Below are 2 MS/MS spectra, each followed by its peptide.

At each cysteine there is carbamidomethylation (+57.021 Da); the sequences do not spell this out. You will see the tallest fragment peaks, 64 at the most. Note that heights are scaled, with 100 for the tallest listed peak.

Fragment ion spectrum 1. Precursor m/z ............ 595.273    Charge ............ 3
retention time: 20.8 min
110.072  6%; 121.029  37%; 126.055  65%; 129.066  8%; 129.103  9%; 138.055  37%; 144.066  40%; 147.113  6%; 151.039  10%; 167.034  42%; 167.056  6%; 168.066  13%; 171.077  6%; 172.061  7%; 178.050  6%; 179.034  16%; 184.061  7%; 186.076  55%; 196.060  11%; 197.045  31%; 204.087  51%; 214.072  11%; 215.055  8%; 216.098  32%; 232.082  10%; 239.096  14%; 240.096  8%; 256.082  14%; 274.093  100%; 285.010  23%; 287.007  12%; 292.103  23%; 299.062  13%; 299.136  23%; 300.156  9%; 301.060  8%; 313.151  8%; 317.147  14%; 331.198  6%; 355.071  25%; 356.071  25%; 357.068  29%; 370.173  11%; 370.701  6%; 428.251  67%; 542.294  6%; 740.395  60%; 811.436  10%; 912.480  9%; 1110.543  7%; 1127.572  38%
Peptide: TNTAPTNPPSK and O-linked sugar of composition HexNAc1Hex1NeuAc1 (+656.228 Da), position not fixed by the fragments (confidence 90%)
Labelled peaks: 147.113 = y1; 331.198 = y3; 428.251 = y4; 542.294 = y5; 740.395 = y7; 370.701 = y7 2+; 811.436 = y8; 912.480 = y9; 216.098 = b2; 317.147 = b3; 129.103 = y1-H2O; 299.136 = b3-H2O; 370.173 = b4-H2O; 138.055 = HexNAc fragment; 144.066 = HexNAc fragment; 168.066 = HexNAc-2H2O; 186.076 = HexNAc-H2O; 204.087 = HexNAc; 274.093 = NeuAc-H2O; 292.103 = NeuAc; 1127.572 = Y0; 313.151 = PTN internal

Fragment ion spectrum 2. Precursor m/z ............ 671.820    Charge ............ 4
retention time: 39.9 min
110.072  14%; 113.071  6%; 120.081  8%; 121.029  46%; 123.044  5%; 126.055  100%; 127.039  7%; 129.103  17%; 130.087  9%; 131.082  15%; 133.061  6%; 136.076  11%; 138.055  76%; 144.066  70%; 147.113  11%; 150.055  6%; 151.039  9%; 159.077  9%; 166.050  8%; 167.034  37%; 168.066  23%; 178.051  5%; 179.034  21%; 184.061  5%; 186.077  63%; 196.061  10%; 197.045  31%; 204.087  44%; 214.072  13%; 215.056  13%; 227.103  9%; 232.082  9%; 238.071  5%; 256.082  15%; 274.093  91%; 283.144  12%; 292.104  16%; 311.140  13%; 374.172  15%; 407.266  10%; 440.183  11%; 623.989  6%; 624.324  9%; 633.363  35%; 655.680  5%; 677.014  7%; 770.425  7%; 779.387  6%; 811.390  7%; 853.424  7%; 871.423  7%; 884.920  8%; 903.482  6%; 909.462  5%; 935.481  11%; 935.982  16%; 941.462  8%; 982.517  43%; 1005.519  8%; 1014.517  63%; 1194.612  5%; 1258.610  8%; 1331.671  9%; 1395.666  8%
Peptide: ASPTRPSSM[Oxidation]VVEHPEFLK with O-linked sugar of composition HexNAc1Hex1NeuAc1 (+656.228 Da); the site is not settled (confidence 90%)
Labelled peaks: 147.113 = y1; 407.266 = y3; 633.363 = y5; 770.425 = y6; 1331.671 = y11; 935.481 = y16 2+; 623.989 = y16 3+; 159.077 = b2; 1258.610 = b12; 1395.666 = b13; 811.390 = b15 2+; 884.920 = b16 2+; 941.462 = b17 2+; 129.103 = y1-H2O; 130.087 = y1-NH3; 903.482 = y16-CH4SO 2+; 1194.612 = b12-CH4SO; 131.082 = a2; 138.055 = HexNAc fragment; 144.066 = HexNAc fragment; 168.066 = HexNAc-2H2O; 186.077 = HexNAc-H2O; 204.087 = HexNAc; 274.093 = NeuAc-H2O; 292.104 = NeuAc; 1014.517 = Y0 2+; 227.103 = PE internal; 374.172 = PEF internal; 110.072 = imm(H); 120.081 = imm(F); 624.324 = y16 3+ 13C; 935.982 = y16 2+ 13C

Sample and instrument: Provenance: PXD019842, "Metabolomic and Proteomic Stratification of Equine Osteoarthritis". This sample is of Equus caballus origin. The sample: material: synovial fluid; extract: ProteoMiner depleted. The protein sample was treated with trypsin for digestion. The peptides were measured on Q Exactive.